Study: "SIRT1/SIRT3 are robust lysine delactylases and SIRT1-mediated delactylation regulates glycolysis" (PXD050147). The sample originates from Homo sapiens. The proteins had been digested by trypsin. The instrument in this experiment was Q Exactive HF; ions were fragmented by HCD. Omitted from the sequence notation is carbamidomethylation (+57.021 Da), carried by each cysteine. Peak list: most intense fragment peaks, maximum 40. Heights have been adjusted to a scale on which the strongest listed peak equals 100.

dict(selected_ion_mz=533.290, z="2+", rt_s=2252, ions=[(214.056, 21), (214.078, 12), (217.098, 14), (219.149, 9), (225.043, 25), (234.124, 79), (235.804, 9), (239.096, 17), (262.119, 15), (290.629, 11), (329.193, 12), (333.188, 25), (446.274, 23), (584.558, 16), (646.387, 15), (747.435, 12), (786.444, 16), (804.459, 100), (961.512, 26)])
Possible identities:
1. NFGTK[Lactyl]ISAR, 75%
Precursor neutral mass: 1064.565 Da
Fragment annotation:
y(3)	333.188
y(4)	446.274
y(5)	646.387
y(6)	747.435
y(7)	804.459
b(2)	262.119
y(7)-H2O	786.444
a(2)	234.124